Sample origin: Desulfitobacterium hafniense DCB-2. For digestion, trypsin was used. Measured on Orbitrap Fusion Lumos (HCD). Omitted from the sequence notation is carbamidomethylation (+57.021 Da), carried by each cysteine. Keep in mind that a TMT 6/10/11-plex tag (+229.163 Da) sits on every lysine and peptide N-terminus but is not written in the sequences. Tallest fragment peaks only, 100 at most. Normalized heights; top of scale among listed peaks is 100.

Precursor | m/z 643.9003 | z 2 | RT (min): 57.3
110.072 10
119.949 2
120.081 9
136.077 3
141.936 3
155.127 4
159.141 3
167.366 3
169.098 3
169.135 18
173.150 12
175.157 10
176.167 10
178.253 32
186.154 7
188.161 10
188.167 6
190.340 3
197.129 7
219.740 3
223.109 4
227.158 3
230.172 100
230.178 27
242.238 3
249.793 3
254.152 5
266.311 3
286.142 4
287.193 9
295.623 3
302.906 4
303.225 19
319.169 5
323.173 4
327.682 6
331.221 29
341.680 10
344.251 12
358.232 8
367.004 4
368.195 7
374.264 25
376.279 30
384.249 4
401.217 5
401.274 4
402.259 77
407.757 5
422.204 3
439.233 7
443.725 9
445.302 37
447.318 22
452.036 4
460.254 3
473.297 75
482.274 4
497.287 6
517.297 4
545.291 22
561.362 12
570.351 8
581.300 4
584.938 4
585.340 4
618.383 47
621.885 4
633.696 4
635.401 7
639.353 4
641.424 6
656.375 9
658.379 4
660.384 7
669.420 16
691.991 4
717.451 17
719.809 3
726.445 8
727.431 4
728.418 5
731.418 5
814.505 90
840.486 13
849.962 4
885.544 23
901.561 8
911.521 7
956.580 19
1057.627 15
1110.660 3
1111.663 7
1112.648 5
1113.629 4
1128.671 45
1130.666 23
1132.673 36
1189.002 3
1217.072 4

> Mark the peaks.
169.098 = AP internal, 169.135 = PV-CO internal, 197.129 = PV internal, 230.172 = cleaved tag, 254.152 = PVG internal, 303.225 = a1, 331.221 = b1, 368.195 = PVGN internal, 374.264 = a2, 376.279 = y1, 384.249 = b2-H2O, 402.259 = b2, 407.757 = y6^2, 439.233 = PVGNA internal, 445.302 = a3, 447.318 = y2, 473.297 = b3, 561.362 = y3, 570.351 = b4, 618.383 = y4, 641.424 = a5, 669.420 = b5, 717.451 = y5, 726.445 = b6, 814.505 = y6, 840.486 = b7, 885.544 = y7, 911.521 = b8, 956.580 = y8

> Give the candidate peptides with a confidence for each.
  TAAPVGNAK 0.99

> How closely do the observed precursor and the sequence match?
Error in ppm: +7.8 (calculated m/z 643.8953).

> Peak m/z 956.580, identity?
Ion: y8. m/z: 956.580. Corresponds to the last 8 residues (AAPVGNAK), charge 1+.